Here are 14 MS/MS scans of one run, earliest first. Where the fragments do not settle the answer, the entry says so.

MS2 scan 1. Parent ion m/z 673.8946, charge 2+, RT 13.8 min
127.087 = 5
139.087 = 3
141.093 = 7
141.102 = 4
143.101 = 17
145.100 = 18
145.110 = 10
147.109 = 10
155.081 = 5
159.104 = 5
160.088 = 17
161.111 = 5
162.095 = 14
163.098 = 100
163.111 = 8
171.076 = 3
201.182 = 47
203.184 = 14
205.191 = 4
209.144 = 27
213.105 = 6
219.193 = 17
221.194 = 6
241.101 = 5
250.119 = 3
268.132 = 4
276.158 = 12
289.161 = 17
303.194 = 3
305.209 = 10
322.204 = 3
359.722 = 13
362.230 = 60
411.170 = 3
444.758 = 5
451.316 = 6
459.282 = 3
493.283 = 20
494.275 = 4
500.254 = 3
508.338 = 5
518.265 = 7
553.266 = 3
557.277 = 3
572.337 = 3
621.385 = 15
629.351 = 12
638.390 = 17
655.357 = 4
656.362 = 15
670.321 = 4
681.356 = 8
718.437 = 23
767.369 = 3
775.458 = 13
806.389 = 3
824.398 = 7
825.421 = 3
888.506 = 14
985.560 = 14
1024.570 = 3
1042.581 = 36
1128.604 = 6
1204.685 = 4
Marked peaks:
305.21,cleaved tag
359.72,y4++
362.23,b1
444.76,y6++
451.32,y1
459.28,b2
493.28,y7++
508.34,y2
572.34,b3
621.39,y3
629.35,b4
718.44,y4
775.46,y5
888.51,y6
985.56,y7
Candidate: [+304.2054]-GPP[+15.9949]GPP[+15.9949]GK[+304.2054] (confidence 75%)

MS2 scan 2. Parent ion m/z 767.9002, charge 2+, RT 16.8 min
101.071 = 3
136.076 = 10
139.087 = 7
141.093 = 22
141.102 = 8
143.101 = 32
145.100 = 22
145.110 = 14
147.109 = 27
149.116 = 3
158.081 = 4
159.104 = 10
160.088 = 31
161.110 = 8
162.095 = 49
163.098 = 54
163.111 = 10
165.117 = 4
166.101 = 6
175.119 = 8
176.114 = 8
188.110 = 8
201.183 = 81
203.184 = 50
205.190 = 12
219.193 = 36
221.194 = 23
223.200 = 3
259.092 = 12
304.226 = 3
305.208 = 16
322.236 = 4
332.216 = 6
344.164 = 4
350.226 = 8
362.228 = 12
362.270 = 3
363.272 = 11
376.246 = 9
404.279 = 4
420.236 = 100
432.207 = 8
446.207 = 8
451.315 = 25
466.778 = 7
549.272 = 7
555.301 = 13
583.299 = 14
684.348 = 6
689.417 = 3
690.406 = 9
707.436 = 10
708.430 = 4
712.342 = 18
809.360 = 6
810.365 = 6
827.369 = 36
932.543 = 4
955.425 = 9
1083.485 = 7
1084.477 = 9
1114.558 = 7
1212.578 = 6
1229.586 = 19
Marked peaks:
101.07,immonium Q
136.08,immonium Y
305.21,cleaved tag
420.24,b1
451.32,y1
549.27,y6-NH3++
555.30,a2
583.30,b2
684.35,a3
689.42,y3-H2O
690.41,y3-NH3
707.44,y3
712.34,b3
809.36,b4-H2O
810.37,b4-H2O iso1
827.37,b4
955.43,b5
1083.49,b6
1114.56,y6
Candidate: [+304.2054]-DYEDQQK[+304.2054] as its M+1 isotope (confidence 98%)
Theoretical neutral mass: 1532.7932 Da | Matched intensity: 31% | Protein match: Fibrinogen alpha chain (FGA, P02671) | Order not fixed by the main ion series: none

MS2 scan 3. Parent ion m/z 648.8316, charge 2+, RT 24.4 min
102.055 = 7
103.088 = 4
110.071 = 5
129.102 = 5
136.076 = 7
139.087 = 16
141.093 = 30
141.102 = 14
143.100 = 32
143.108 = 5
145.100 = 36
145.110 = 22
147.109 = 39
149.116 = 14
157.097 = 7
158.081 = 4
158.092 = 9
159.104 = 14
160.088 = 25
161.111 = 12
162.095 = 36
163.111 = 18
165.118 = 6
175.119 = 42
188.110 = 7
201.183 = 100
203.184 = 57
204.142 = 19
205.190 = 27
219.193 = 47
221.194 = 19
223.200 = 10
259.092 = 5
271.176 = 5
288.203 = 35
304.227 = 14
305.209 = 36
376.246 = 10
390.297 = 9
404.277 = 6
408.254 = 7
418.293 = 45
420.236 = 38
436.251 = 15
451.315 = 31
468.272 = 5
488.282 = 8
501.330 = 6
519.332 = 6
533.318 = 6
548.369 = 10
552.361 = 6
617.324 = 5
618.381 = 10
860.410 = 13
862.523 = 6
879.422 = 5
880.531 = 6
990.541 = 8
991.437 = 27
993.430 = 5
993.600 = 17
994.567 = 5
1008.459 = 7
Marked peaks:
102.06,immonium E
158.09,y1-NH3
175.12,y1
271.18,y2-NH3
288.20,y2
408.25,a1
436.25,b1
488.28,y4
617.32,y5
860.41,y8
879.42,b6
1008.46,b7
Candidate: [+304.2054]-MGGEEAEIR as its M+1 isotope (confidence 85%)
Theoretical neutral mass: 1294.6494 Da | Matched intensity: 14% | Protein match: ATP-dependent RNA helicase A (DHX9, Q08211) | Order not fixed by the main ion series: G2-E4

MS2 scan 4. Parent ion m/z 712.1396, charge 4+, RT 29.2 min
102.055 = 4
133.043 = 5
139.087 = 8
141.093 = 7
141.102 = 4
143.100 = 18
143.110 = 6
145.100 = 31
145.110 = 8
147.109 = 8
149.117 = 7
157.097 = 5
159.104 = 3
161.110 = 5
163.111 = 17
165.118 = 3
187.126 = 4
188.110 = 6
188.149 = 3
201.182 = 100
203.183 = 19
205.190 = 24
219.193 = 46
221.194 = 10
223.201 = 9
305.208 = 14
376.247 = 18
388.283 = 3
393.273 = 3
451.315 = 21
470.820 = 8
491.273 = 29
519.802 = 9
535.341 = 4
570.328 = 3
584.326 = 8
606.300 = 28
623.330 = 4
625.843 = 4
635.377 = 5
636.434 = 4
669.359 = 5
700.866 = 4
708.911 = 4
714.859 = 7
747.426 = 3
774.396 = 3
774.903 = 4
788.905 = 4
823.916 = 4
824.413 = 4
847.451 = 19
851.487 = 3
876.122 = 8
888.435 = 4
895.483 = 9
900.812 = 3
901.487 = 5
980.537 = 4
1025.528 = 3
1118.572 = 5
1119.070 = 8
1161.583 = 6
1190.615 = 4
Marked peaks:
102.06,immonium E
133.04,immonium C(cam)
305.21,cleaved tag
376.25,b1
451.32,y1
470.82,y3++
491.27,b2
519.80,b4++
535.34,y4++
584.33,b5++
606.30,b3
625.84,b6-H2O++
635.38,y6++
708.91,y7++
714.86,b7++
823.92,b9++
824.41,b9++ iso1
888.44,b10++
Candidate: [+304.2054]-ADDK[+304.2054]ETC[+57.0215]FAEEGK[+304.2054]K[+304.2054] as its M+1 isotope (confidence 99%)
Theoretical neutral mass: 2843.5410 Da | Matched intensity: 28% | Protein match: Albumin (ALB, P02768) | Order not fixed by the main ion series: T6-C7, G12-K13

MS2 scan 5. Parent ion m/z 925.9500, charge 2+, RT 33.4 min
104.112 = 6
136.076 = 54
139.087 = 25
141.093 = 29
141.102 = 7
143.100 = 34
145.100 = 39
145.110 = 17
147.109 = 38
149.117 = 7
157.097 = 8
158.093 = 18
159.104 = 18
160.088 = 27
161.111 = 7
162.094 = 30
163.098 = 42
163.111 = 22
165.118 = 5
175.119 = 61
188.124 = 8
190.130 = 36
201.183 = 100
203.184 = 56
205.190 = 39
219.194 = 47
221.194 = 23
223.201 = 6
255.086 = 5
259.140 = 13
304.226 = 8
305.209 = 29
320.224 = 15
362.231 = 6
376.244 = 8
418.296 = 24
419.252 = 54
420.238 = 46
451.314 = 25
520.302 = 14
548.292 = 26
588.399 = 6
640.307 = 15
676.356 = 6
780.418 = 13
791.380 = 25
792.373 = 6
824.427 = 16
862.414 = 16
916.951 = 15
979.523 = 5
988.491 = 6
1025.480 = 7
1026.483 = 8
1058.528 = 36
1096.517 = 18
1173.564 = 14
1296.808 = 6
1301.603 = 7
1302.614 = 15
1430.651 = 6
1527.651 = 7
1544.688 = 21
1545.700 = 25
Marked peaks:
136.08,immonium Y
158.09,y1-NH3
175.12,y1
259.14,y2-NH3
419.25,b1
520.30,a2
548.29,b2
640.31,y5
676.36,b3
791.38,b4
824.43,y7
862.41,b5
1025.48,b6
1026.48,b6 iso1
1058.53,y9
1096.52,b7
1173.56,y10
1301.60,y11
1302.61,y11 iso1
1430.65,y12
Candidate: [+304.2054]-NEQDAYAINSYTR as its M+2 isotope (confidence 99%)
Theoretical neutral mass: 1847.8957 Da | Matched intensity: 31% | Protein match: Acetyl-CoA acetyltransferase, mitochondrial (ACAT1, P24752) | Order not fixed by the main ion series: N9-T12

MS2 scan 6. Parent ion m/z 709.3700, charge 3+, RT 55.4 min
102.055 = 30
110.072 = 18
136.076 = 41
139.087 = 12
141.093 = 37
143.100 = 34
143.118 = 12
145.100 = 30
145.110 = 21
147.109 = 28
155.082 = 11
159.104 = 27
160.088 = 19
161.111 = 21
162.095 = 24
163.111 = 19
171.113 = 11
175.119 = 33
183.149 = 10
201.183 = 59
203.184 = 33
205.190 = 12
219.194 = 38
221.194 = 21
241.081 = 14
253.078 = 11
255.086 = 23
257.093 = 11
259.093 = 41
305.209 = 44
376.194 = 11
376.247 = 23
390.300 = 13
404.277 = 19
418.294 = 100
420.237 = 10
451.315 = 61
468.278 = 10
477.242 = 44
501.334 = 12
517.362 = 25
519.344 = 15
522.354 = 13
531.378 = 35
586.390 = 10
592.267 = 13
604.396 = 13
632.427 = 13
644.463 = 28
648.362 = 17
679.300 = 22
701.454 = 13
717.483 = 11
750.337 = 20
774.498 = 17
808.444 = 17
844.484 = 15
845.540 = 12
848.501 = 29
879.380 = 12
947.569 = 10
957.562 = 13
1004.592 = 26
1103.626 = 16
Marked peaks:
102.06,immonium E
160.09,y3++
175.12,y1
376.19,y4
390.30,a1
418.29,b1
477.24,y5
501.33,b2-H2O
519.34,b2
592.27,y6
632.43,b3
679.30,y7
701.45,b4-H2O
750.34,y8
848.50,b5
879.38,y9
947.57,b6
1004.59,b7
Candidate: [+304.2054]-LTLSEVGLEEASDTGSGR as its M+1 isotope (confidence 99%)
Theoretical neutral mass: 2124.0853 Da | Matched intensity: 30% | Protein match: Laminin subunit alpha-3 (LAMA3, Q16787) | Order not fixed by the main ion series: S4-E5, L8-E9, S16-G17

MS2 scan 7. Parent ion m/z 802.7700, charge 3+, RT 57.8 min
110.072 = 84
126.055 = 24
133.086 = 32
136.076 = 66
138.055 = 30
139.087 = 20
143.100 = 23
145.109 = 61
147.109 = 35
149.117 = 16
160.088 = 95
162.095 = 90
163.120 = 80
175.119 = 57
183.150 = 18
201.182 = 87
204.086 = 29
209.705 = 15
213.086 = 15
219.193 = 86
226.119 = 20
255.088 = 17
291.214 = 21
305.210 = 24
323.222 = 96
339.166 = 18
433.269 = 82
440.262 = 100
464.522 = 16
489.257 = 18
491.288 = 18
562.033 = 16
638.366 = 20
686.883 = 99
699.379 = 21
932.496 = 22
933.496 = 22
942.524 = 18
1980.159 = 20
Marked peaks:
175.12,y1
305.21,cleaved tag
433.27,b1
440.26,y4
686.88,y14++
932.50,b5
933.50,b5 iso1
Candidate: [+304.2054]-QLQEETPPGGPLTEALPPAR as its M+1 isotope (confidence 85%)
Theoretical neutral mass: 2404.2905 Da | Matched intensity: 25% | Protein match: NADH dehydrogenase [ubiquinone] 1 beta subcomplex subunit 9 (NDUFB9, Q9Y6M9) | Order not fixed by the main ion series: L2-E5, P7-L16, P17-A19

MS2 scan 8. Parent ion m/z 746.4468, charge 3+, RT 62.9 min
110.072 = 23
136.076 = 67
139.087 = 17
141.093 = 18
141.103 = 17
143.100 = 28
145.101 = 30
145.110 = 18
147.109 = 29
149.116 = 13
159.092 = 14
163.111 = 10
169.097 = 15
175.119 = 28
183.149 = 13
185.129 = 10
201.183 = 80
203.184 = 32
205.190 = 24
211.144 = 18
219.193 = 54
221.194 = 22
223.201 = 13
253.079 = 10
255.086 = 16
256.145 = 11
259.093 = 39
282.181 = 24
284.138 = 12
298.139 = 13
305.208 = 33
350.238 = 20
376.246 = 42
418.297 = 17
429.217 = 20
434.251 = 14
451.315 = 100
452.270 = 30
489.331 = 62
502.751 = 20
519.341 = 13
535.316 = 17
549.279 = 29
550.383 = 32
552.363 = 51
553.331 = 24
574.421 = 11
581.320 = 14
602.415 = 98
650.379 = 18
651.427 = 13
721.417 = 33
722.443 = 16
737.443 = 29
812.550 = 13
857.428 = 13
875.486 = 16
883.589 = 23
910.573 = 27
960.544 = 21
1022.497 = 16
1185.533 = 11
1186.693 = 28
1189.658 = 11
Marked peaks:
282.18,internal-PLA
305.21,cleaved tag
376.25,b1
451.32,y1
489.33,b2
552.36,y2
574.42,a3
602.42,b3
737.44,y4
812.55,b5
883.59,b6
Candidate: [+304.2054]-ALIPLALEGTDVGQTK[+304.2054] as its M+3 isotope (confidence 99%)
Theoretical neutral mass: 2233.3143 Da | Matched intensity: 29% | Protein match: Protein unc-45 homolog A (UNC45A, Q9H3U1) | Order not fixed by the main ion series: P4-L5, L7-V12, G13-Q14

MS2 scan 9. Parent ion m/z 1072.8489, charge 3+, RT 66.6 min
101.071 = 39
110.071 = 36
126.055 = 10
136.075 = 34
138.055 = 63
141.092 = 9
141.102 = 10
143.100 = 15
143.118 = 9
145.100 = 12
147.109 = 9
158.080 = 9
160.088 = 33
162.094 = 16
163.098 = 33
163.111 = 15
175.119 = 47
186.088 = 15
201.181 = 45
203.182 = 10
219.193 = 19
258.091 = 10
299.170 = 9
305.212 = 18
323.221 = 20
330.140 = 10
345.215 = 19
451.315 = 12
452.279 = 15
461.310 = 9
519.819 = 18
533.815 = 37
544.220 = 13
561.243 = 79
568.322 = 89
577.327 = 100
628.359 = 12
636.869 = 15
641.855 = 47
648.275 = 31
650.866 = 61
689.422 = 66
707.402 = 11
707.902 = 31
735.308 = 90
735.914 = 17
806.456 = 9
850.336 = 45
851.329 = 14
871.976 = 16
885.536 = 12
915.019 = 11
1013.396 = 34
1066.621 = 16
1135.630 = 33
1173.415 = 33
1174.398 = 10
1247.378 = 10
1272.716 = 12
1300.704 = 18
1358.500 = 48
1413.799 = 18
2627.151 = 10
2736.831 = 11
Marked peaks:
101.07,immonium Q
136.08,immonium Y
175.12,y1
186.09,internal-QG
258.09,internal-PC[+57.0215]
299.17,internal-QGI
305.21,cleaved tag
330.14,internal-GSQG
345.22,b3++
452.28,b5++
461.31,b1
533.82,b6++
544.22,y4-NH3
561.24,y4
568.32,b7-H2O++
577.33,b7++
641.86,b8-H2O++
648.28,y5
650.87,b8++
689.42,b3
707.40,b9++
707.90,b9++ iso1
735.31,y6
735.91,b10++
850.34,y7
871.98,b13++
885.54,b5-H2O
1013.40,y8
1066.62,b6
1135.63,b7-H2O
1173.42,y9
1272.72,a8
1300.70,b8
1358.50,y11
1413.80,b9
Candidate: [+304.2054]-RLDLTYSFLGSQGIGQC[+57.0215]YDSSPC[+57.0215]ER as its M+3 isotope (confidence 99%)
Theoretical neutral mass: 3212.5174 Da | Matched intensity: 70% | Protein match: Basement membrane-specific heparan sulfate proteoglycan core protein (HSPG2, P98160) | Order not fixed by the main ion series: L2-D3, L4-T5, S11-G13, G15-Q16, P22-E24

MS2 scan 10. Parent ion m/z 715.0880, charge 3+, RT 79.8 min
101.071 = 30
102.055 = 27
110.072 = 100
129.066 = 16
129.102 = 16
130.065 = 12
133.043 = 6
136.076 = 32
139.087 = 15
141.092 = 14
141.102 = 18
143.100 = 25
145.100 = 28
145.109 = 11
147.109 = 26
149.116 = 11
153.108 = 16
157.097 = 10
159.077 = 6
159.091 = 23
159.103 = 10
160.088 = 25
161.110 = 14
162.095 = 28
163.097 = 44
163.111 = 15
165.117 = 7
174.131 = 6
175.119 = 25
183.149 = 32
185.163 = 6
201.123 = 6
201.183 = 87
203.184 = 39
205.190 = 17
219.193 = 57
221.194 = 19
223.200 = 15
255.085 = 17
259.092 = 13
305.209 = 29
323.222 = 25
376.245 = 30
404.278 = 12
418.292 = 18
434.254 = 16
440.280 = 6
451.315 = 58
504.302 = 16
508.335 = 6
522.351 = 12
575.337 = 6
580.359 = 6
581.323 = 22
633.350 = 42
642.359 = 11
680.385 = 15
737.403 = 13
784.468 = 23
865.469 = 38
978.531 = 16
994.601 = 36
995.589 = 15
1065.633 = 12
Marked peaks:
101.07,immonium Q
102.06,immonium E
175.12,y1
305.21,cleaved tag
434.25,b1
440.28,y9-H2O++
581.32,b2
680.39,b3
737.40,b4
784.47,y8
865.47,b5
994.60,y10
1065.63,y11
Candidate: [+304.2054]-EFVGQLVAPLPLGTGALR as its M+1 isotope (confidence 90%)
Theoretical neutral mass: 2141.2515 Da | Matched intensity: 21% | Protein match: von Willebrand factor A domain-containing protein 1 (VWA1, Q6PCB0) | Order not fixed by the main ion series: L6-V7, P9-L10, P11-L17

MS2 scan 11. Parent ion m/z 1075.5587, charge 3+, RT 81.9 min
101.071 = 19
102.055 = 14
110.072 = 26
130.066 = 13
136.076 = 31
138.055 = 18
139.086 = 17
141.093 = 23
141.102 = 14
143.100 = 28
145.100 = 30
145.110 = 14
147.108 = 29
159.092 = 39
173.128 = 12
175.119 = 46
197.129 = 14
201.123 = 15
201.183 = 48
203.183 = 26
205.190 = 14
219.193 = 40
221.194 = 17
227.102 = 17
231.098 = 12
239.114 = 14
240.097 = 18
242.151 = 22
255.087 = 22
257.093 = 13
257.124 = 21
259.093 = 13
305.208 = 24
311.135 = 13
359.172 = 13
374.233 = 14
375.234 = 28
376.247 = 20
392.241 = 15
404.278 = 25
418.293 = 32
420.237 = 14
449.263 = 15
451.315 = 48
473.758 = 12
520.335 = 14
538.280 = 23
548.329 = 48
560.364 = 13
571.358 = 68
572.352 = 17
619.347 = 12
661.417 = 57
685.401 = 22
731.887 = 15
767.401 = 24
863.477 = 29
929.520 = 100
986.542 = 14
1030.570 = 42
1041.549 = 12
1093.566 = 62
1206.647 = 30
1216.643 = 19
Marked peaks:
101.07,immonium Q
102.06,immonium E
159.09,immonium W
175.12,y1
359.17,internal-PFN
375.23,y3
392.24,b1
449.26,b2
520.34,a3
548.33,b3
571.36,y5
661.42,b4
685.40,y6
863.48,b6
929.52,y8
1030.57,y9
1093.57,b8
1206.65,b9
1216.64,y10
Candidate: [+304.2054]-SGVISDTELQQALSN[+0.9840]GTWTPFNPVTVR as its M+2 isotope (confidence 70%) / [+304.2054]-SGVISDTELQQALSNGTWTPFNPVTVR as its M+3 isotope (confidence 20%)
The extra dalton could be deamidation or an isotope peak.
Protein match: Programmed cell death protein 6 (PDCD6, O75340)

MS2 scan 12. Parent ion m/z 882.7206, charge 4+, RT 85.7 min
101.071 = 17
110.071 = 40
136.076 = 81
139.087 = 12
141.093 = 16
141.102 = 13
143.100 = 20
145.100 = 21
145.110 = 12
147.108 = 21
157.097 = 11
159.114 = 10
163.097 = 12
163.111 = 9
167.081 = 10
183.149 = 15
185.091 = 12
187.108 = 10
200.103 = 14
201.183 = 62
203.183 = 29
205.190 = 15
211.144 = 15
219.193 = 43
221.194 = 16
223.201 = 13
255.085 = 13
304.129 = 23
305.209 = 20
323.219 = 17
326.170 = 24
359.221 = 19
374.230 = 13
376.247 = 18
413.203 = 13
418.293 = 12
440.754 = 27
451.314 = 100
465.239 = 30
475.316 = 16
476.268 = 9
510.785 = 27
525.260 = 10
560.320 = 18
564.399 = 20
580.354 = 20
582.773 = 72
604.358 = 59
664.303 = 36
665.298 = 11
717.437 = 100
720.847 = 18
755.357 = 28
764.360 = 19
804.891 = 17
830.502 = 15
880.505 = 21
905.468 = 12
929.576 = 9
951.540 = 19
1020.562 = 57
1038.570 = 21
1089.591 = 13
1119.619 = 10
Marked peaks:
101.07,immonium Q
136.08,immonium Y
305.21,cleaved tag
326.17,internal-PLD
376.25,b1
413.20,internal-SPLD
451.31,y1
475.32,b2
564.40,y2
604.36,b3
717.44,b4
880.51,b5
951.54,b6
1020.56,b7-H2O
1038.57,b7
1119.62,b8-H2O
Candidate: [+304.2054]-AVEIYASVAQLSPLDSETLENEANNIK[+304.2054] as its M+1 isotope (confidence 60%) / [+304.2054]-AVEIYASVAQLSPLDSETLENEANN[+0.9840]IK[+304.2054] (confidence 10%) / [+304.2054]-AVEIYASVAQLSPLDSETLEN[+0.9840]EANNIK[+304.2054] (confidence 10%) / [+304.2054]-AVEIYASVAQLSPLDSETLENEAN[+0.9840]NIK[+304.2054] (confidence 5%)
The extra dalton could be deamidation or an isotope peak.
Protein match: Laminin subunit gamma-1 (LAMC1, P11047)

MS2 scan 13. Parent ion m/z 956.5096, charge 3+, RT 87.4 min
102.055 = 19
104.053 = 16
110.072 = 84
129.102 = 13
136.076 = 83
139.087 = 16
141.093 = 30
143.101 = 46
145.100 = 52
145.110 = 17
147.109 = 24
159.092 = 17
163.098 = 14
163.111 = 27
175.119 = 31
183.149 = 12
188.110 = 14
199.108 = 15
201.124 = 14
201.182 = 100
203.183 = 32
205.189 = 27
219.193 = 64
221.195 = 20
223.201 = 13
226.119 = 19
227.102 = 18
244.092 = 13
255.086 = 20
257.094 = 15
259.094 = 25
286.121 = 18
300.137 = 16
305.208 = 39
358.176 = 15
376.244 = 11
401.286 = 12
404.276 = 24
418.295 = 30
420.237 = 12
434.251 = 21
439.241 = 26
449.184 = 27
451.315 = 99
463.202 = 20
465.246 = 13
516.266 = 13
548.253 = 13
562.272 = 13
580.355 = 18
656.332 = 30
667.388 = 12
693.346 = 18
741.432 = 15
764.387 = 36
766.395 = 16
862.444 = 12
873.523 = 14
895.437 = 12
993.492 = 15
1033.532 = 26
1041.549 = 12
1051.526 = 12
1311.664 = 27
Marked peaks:
102.06,immonium E
136.08,immonium Y
175.12,y1
401.29,y3
465.25,b1
656.33,y11++
693.35,b3
764.39,b4
1033.53,b7-H2O
1051.53,b7
1311.66,y11
Candidate: [+304.2054]-C[+57.0215]LDAISSLLYLPPEQQTDDLLR as its M+3 isotope (confidence 55%)

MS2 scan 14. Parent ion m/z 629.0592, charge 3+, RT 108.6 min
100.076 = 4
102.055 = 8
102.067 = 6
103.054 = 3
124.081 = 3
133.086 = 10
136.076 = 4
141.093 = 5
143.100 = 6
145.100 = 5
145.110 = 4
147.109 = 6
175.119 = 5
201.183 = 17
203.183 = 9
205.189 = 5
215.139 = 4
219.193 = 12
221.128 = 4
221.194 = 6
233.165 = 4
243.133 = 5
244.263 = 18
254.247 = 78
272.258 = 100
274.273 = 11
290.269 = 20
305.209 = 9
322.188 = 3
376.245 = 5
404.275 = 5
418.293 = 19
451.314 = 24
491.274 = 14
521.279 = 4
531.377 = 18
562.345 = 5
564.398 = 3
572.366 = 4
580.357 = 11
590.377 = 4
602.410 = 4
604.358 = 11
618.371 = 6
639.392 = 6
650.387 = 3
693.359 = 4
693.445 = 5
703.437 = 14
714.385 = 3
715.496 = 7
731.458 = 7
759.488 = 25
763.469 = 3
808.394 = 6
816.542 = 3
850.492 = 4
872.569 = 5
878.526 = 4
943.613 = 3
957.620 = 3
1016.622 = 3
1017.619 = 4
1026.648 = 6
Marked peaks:
102.06,immonium E
305.21,cleaved tag
418.29,b1
451.31,y1
531.38,b2
562.35,y2-H2O
580.36,y2
693.45,y3
759.49,b4
872.57,b5
943.61,b6
1026.65,b7-H2O
Candidate: [+304.2054]-ILVELATFLEK[+304.2054] as its M+1 isotope (confidence 99%)
Theoretical neutral mass: 1883.1593 Da | Matched intensity: 22% | Protein match: Myoferlin (MYOF, Q9NZM1) | Order not fixed by the main ion series: V3-E4, T7-F8

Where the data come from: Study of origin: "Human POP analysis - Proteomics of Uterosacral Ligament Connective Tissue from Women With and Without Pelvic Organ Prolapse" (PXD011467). Derived from Homo sapiens. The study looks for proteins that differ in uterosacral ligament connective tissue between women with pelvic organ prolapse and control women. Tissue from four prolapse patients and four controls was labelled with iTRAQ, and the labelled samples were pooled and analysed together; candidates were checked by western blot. Recorded for this sample: material: uterosacral ligament connective tissue. The proteins had been digested by trypsin. Analysis was carried out on Q Exactive.